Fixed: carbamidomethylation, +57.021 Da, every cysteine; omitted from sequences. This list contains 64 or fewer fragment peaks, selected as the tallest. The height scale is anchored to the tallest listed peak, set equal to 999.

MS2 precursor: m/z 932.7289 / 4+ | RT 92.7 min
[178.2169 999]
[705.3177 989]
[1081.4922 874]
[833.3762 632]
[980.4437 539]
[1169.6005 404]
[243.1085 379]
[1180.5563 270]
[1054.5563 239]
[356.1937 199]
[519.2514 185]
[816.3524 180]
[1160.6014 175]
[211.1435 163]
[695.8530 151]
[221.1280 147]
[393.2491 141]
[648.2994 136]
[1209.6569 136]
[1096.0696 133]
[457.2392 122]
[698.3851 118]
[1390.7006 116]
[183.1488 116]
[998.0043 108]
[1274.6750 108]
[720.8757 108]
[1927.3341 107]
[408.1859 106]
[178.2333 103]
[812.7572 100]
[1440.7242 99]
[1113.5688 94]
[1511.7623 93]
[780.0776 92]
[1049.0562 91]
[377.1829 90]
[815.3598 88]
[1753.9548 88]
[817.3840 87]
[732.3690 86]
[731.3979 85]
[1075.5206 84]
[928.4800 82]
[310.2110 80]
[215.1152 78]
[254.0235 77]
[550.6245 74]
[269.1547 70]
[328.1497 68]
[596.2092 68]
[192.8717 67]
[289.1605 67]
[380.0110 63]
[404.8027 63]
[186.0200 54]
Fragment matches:
mz,ion
289.16,y2
519.25,y4
648.30,y5
705.32,y6
833.38,y7
980.44,y8
1081.49,y9
1180.56,y10
1390.70,y12
695.85,y12^2
243.11,b2
356.19,b3
457.24,b4
698.39,b6
998.00,b16^2
1054.56,b17^2
1169.60,b19^2
780.08,b19^3
1274.68,b21^2
815.36,y7-18
816.35,y7-17
408.19,y7-18^2
1096.07,b18-18^2
1160.60,b19-18^2
215.12,a2
928.48,precursor-17^4
183.15,int(PL-28)
211.14,int(PL)
310.21,int(PLV)
328.15,int(TEP)
377.18,int(TFQ)
Match: NQITQLESLK(gg)QLHEFAITEPLVTFQGETENR
Est. probability: 0.99
Other contenders: none close
PTMs: a diglycine remnant of ubiquitin on K10
Chemical formula: C163H259N45O55
Calculated monoisotopic mass: 3726.8853 Da
Mass error: +0.3 ppm
Bonds covered: 15 of 30
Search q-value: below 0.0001
Protein match: Centrosomal protein of 55 kDa (CEP55, Q53EZ4)
Protein positions: 389-419
Organism: Homo sapiens

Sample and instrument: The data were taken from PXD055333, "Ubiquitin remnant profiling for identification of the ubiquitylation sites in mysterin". The sample is from Homo sapiens. The sample: strain: HEK293T; material: cells; genotype: mysterin RZ finger mutant (H4509A) overexpression; extract: K-ε-GG ubiquitin remnant peptide enrichment. Digestion enzyme: trypsin. Setup: Orbitrap Fusion Lumos, HCD.